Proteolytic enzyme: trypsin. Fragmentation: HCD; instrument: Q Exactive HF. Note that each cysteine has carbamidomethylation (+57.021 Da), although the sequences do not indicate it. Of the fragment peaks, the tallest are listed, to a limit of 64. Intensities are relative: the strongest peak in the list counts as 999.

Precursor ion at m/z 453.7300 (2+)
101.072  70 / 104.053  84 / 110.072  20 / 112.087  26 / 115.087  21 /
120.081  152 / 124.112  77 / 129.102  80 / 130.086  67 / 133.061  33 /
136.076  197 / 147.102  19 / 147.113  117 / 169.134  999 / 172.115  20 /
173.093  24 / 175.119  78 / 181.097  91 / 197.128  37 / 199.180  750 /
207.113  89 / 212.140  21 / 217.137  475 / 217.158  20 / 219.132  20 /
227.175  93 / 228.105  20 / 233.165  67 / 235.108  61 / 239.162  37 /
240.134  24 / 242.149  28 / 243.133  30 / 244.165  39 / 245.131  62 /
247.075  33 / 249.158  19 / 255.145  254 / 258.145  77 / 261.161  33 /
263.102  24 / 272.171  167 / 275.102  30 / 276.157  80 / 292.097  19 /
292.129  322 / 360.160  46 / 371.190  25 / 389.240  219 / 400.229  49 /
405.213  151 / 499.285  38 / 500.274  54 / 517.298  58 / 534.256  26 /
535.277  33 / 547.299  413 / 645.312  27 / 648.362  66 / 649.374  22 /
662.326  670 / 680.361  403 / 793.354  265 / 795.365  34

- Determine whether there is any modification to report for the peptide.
  Negative.

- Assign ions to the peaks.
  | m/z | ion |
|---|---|
| 175.12 | y1 |
| 272.17 | y2 |
| 400.23 | y3 |
| 547.30 | y4 |
| 662.33 | y5 |
| 245.13 | b2 |
| 360.16 | b3 |
| 255.15 | y2-NH3 |
| 217.14 | a2 |
| 101.07 | imm Q |
| 104.05 | imm M |
| 112.09 | imm R-NH3 |
| 120.08 | imm F |

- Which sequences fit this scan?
  1) LMDFQPR (99%)

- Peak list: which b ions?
  b2 and b3.

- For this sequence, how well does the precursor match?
  The calculated m/z is 453.7287, so the error is +2.8 ppm.

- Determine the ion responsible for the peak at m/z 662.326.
  The signal at m/z 662.326 corresponds to y5, namely the last 5 residues (DFQPR), charge 1+.

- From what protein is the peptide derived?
  Polycystin cation channel PKD1/PKD2 domain-containing protein (CHLRE_17g715300v5, A0A2K3CPX6), residues 1300 to 1306; number of other genes with the same peptide: 1.